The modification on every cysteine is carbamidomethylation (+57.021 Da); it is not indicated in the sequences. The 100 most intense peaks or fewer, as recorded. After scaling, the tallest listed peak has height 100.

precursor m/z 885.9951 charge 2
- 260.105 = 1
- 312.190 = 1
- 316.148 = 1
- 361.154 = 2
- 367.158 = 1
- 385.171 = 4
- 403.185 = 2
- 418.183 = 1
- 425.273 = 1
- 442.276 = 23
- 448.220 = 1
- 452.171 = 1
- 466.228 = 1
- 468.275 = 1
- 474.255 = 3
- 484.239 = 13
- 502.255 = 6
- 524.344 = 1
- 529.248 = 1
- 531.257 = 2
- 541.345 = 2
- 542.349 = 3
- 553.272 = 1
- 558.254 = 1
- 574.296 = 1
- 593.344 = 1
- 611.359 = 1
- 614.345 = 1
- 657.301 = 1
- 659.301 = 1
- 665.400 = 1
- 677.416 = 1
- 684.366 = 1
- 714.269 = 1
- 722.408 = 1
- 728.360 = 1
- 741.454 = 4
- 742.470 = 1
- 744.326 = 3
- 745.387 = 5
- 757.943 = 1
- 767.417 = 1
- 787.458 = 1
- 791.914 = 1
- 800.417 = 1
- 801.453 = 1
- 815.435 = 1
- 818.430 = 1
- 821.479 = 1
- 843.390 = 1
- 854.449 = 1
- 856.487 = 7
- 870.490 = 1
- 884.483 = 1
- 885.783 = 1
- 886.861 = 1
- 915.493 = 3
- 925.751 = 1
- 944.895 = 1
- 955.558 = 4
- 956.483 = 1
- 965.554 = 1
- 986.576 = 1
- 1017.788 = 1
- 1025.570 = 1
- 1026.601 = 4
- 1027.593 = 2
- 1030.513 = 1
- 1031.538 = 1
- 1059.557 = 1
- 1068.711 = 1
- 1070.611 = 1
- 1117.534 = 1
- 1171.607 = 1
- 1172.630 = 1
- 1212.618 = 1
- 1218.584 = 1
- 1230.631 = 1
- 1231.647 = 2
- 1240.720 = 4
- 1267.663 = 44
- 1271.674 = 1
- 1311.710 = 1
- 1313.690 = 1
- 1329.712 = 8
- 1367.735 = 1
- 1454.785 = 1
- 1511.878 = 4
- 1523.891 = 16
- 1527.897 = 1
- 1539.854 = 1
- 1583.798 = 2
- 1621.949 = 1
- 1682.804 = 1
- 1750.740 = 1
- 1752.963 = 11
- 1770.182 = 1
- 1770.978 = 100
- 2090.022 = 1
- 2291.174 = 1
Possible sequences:
  MQTGIK[hydroxyisobutyryl]AVDSLVPIGR - 70%
  MQTGLK[hydroxyisobutyryl]AVDSLVPIGR - 20%
Observed mass: 1769.976 Da
Assigned peaks under the best match: y4 442.276, y5 541.345, y7 741.454, y8 856.487, y9 955.558, y10 1026.601, y11 1240.720, y12++ 677.416, y14 1511.878, b2 260.105, b3 361.154, b5 531.257, b6 745.387, b8 915.493, b9 1030.513, b11 1230.631, b12 1329.712, b14 1539.854, y15-H2O 1621.949, b6-NH3 728.360, b11-H2O 1212.618, b12-H2O 1311.710, precursor 1770.978, internal DSL 316.148

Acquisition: organism=Mus musculus. Recorded for this sample: material: kidney. Digestion: trypsin. Analysis was carried out on timsTOF Pro. These are deconvoluted peaks, so an ion of higher charge, the precursor included, can appear at its 1+ m/z.